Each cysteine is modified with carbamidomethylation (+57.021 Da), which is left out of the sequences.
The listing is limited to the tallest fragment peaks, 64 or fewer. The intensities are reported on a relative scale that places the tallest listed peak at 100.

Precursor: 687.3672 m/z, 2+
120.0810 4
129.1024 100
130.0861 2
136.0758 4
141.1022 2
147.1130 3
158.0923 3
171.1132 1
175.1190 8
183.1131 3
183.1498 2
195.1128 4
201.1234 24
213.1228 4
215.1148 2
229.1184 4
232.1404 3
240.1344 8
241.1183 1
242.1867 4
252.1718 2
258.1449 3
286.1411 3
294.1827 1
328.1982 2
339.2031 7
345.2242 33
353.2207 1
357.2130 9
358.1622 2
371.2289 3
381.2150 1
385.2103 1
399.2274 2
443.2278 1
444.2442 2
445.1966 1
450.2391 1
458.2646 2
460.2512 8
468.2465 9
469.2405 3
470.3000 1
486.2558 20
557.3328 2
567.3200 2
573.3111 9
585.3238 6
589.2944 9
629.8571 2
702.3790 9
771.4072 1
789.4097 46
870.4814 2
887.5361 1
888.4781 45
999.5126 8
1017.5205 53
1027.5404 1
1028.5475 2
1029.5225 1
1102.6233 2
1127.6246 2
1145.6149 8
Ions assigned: 158.0923 y(1)-NH3, 171.1132 internal-LG, 175.1190 y(1), 201.1234 a(2), 215.1148 y(2)-NH3, 229.1184 b(2), 232.1404 y(2), 240.1344 internal-KE-H2O, 242.1867 internal-LK, 258.1449 internal-KE, 286.1411 internal-DLG, 328.1982 y(3)-NH3, 339.2031 b(3)-H2O, 345.2242 y(3), 353.2207 internal-LKE-H2O, 357.2130 b(3), 358.1622 internal-LED, 371.2289 internal-LKE, 443.2278 y(4)-NH3, 444.2442 internal-KEVS, 460.2512 y(4), 468.2465 b(4)-H2O, 470.3000 internal-LKEV, 486.2558 b(4), 557.3328 a(5), 573.3111 y(10)++, 585.3238 b(5), 589.2944 y(5), 629.8571 y(11)++, 702.3790 y(6), 789.4097 y(7), 888.4781 y(8), 999.5126 y(9)-H2O, 1017.5205 y(9), 1145.6149 y(10)
Ranked matches:
#1 DLKEVSLEDLGR (99%)
Modifications: none | Calculated mass: 1372.7198 Da | Precursor mass error: +0.0 ppm | Explained intensity: 69% | Bonds covered: 11 of 11 | Precursor neutral mass: 1372.720 Da

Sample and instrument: Sample details: organism: Clostridium kluyveri-dominated enrichment culture; material: cell pellet; medium: mineral medium. Proteins were cut into peptides with trypsin. The spectra come from Q Exactive, and fragmentation was by HCD.